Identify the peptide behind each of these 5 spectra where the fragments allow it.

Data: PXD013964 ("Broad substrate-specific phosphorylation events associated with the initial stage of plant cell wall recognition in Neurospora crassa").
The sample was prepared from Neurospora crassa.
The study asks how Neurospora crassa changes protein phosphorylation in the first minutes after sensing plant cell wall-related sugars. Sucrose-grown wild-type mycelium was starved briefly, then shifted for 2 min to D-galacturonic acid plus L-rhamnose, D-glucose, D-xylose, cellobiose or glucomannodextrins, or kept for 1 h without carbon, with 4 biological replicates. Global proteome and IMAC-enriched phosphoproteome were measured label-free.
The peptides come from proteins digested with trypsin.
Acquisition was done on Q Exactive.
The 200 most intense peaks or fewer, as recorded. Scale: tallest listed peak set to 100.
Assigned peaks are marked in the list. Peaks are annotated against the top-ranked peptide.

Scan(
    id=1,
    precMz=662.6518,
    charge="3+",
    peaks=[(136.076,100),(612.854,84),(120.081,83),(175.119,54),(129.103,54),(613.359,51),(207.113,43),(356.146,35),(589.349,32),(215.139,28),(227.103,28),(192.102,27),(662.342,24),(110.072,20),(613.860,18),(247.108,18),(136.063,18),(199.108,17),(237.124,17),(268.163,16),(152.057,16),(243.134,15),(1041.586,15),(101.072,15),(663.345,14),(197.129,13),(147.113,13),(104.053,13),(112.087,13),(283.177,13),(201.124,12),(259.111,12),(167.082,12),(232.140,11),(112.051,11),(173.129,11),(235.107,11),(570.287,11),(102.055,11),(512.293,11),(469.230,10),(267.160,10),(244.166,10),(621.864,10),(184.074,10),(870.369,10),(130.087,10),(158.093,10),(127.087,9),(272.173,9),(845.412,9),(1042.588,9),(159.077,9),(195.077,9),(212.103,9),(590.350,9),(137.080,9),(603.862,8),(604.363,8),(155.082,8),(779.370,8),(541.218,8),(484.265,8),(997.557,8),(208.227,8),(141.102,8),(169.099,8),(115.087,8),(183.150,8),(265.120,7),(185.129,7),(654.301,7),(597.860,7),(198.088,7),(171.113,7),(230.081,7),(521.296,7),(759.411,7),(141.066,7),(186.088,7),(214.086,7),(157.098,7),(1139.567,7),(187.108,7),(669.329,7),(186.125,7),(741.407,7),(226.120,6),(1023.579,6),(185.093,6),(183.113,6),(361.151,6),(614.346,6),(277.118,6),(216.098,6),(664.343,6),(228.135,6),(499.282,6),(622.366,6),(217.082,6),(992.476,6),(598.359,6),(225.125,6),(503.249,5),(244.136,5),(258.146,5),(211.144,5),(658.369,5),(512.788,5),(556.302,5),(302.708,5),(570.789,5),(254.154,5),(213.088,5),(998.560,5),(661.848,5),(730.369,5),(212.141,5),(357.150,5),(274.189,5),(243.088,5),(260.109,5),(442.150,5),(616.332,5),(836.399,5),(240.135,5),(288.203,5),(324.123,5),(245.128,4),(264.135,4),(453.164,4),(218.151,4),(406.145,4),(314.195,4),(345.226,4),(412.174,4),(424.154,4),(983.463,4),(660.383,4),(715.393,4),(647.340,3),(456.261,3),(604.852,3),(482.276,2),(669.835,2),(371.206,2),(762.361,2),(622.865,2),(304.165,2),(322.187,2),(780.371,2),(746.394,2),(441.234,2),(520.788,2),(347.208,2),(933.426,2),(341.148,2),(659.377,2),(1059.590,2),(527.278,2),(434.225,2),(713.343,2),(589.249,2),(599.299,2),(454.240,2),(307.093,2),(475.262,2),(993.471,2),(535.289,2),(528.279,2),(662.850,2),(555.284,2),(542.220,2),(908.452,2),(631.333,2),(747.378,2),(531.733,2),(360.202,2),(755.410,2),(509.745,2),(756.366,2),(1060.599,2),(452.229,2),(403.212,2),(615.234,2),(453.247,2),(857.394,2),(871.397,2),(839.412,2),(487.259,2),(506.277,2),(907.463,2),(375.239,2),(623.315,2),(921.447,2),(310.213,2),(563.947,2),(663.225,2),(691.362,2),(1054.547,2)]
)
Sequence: unidentified

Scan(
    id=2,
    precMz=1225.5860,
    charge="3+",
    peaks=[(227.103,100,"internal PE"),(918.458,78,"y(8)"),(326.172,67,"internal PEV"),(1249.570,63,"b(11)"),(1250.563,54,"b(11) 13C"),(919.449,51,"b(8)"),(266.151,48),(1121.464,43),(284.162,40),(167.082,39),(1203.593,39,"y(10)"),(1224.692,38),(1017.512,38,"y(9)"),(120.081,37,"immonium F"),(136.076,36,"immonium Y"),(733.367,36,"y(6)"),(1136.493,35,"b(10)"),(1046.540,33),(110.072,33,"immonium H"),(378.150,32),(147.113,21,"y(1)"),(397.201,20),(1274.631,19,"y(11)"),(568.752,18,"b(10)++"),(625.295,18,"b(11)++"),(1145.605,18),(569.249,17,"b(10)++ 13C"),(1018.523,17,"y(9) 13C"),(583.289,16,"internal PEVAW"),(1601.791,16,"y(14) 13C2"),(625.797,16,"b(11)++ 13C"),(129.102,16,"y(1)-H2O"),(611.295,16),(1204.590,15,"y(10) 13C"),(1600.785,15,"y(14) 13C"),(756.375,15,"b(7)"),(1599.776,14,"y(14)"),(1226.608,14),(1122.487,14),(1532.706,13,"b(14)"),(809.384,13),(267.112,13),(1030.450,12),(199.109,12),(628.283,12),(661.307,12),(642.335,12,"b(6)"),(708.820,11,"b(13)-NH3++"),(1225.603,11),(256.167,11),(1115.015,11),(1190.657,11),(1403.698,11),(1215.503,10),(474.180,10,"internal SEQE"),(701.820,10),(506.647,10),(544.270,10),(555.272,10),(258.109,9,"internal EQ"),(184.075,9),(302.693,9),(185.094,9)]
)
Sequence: KGYGHVNYGC(+57.02)IPSVMYTFPEVAWVGQSEQELK picked at isotope +1
ID confidence: very likely
Other possibilities: -
Molecular formula: C167H245N41O49S2
Bond coverage: 13 of 31
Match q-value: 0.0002

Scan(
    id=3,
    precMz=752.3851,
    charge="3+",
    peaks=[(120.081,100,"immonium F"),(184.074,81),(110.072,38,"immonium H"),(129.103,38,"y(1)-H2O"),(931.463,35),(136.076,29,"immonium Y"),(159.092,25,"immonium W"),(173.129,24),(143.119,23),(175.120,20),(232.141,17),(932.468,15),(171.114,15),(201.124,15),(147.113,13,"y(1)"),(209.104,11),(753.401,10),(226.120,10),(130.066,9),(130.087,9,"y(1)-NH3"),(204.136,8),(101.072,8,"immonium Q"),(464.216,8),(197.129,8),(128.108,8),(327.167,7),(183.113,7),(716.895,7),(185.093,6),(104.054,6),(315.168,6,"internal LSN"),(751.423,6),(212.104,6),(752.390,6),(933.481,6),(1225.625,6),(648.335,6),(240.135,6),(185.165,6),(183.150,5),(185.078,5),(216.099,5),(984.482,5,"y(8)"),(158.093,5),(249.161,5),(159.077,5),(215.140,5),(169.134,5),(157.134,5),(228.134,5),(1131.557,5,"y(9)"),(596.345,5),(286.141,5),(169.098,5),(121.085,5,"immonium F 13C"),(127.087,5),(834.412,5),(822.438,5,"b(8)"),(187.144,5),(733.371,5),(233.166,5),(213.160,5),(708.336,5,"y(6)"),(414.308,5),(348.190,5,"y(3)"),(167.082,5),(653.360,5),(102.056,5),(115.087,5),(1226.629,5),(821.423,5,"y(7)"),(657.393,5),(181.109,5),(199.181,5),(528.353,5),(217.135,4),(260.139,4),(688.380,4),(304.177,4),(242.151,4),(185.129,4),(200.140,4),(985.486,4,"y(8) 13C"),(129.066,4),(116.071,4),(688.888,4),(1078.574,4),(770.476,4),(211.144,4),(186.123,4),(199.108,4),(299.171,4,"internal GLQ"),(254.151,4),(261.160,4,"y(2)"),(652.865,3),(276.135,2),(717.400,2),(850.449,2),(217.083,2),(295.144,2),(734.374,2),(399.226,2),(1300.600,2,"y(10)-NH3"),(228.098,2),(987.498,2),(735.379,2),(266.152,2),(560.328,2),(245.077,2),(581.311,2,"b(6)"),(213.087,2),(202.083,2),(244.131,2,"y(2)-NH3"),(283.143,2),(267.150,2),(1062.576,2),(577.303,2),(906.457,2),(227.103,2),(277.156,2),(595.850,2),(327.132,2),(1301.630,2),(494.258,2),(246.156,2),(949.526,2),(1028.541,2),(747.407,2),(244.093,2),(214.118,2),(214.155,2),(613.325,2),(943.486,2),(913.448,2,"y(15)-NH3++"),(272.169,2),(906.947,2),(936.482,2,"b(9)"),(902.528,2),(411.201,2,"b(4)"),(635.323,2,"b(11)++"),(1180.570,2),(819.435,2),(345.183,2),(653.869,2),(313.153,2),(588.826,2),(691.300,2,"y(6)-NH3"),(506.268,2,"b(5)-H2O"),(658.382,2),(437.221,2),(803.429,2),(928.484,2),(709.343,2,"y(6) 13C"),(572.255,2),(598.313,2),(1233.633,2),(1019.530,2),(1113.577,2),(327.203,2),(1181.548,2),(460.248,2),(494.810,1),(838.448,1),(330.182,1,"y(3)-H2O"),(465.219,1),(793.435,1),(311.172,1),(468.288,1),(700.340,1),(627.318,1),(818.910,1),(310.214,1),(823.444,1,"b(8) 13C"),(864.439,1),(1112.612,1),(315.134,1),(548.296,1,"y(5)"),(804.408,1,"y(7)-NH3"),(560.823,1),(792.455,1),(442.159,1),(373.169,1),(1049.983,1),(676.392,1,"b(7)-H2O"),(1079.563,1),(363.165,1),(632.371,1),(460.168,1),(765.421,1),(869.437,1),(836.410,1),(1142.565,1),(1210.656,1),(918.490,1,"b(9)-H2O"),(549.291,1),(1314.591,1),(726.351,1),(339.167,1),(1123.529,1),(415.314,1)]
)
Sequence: ATHTIGLQNWFYIC(+57.02)SLSNK picked at isotope +2
ID confidence: likely
Other possibilities: ATHTIGLQN(+0.98)WFYIC(+57.02)SLSNK picked at isotope +1 - long shot
The extra dalton could be deamidation or an isotope peak.

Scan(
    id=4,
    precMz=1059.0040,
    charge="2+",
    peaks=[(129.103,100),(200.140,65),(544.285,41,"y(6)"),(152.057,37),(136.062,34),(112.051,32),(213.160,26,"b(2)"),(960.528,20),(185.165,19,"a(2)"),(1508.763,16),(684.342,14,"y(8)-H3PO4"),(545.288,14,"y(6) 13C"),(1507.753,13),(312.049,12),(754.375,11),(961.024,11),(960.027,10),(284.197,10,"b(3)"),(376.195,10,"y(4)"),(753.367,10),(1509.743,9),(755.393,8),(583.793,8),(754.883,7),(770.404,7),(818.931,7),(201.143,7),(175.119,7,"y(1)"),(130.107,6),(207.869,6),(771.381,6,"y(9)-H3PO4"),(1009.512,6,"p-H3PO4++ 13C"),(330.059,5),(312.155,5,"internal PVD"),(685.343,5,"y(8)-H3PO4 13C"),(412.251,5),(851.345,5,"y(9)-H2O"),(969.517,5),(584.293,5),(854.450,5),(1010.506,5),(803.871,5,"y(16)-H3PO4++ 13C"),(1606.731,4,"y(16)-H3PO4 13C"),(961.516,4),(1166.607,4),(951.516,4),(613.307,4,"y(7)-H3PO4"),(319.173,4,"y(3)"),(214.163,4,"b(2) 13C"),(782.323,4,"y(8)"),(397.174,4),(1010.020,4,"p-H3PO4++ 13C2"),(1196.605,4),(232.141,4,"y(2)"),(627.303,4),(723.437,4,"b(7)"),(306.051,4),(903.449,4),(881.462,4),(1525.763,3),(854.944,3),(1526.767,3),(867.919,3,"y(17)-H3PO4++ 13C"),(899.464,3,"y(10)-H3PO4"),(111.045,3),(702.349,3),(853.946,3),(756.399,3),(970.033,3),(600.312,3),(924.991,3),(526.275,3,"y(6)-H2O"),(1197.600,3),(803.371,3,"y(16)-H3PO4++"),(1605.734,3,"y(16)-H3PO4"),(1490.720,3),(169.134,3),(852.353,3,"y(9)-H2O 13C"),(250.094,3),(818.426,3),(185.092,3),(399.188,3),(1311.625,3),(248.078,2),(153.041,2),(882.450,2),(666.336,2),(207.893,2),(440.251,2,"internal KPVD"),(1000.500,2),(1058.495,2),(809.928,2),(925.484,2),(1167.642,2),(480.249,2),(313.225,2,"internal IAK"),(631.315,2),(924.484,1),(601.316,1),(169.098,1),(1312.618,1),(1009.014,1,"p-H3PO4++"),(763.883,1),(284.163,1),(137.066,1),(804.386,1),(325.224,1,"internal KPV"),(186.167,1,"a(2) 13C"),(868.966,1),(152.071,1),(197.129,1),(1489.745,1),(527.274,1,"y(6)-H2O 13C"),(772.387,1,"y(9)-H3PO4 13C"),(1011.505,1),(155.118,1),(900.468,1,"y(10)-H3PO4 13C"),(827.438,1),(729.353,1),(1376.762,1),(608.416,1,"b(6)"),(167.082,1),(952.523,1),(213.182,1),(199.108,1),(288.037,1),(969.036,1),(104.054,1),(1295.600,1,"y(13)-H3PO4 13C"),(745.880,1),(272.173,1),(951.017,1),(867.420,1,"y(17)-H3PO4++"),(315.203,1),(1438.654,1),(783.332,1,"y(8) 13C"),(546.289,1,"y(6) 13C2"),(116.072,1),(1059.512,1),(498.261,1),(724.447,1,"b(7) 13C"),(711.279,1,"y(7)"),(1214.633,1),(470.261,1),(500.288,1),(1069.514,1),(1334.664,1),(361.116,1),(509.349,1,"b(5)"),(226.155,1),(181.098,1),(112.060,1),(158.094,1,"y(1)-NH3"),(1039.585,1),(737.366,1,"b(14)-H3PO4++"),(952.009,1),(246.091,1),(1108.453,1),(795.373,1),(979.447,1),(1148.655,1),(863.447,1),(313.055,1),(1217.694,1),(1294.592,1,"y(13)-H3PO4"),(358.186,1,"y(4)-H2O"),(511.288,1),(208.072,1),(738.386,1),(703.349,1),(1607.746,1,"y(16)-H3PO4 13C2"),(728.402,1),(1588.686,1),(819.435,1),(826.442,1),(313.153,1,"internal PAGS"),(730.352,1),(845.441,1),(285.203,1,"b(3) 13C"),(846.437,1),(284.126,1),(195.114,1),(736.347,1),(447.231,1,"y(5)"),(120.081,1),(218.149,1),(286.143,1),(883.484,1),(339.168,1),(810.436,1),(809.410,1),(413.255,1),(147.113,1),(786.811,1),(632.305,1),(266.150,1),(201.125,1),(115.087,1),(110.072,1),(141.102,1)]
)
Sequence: VIAKPVDS(+79.97)VEKSAS(+79.97)PAGSGR picked at isotope +2
ID confidence: very likely
Other possibilities: -
Molecular formula: C83H145N25O35P2
Bond coverage: 13 of 19
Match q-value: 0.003

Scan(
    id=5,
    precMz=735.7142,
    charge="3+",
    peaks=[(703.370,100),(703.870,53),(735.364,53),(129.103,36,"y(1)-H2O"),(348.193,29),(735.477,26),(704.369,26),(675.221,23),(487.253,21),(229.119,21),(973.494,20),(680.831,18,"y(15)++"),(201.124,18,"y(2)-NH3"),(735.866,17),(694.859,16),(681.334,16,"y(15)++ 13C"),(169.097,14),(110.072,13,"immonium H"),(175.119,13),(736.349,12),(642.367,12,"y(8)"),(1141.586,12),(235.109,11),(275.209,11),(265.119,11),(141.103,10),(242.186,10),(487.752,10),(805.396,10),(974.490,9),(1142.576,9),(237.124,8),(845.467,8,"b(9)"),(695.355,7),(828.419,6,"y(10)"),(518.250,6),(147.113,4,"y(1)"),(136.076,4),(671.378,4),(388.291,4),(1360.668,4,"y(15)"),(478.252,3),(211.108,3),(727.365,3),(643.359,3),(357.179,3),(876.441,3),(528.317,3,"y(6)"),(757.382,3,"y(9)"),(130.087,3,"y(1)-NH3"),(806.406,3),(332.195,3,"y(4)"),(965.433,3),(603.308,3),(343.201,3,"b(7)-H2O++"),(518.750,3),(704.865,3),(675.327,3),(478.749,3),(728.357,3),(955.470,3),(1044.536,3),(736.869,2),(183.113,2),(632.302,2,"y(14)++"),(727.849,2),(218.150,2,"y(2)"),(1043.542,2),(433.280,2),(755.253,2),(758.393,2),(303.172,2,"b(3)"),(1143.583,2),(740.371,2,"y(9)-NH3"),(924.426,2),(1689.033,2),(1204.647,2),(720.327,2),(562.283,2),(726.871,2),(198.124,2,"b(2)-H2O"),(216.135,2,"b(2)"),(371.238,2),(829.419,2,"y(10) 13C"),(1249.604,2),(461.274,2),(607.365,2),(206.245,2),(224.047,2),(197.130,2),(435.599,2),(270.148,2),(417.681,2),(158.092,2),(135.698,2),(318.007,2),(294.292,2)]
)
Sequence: KSSVTISAAPPSHNAN(+0.98)GGPVGGAK
ID confidence: very likely
Other possibilities: -
Molecular formula: C93H153N29O33
Error: +1.0 ppm
Bond coverage: 11 of 23
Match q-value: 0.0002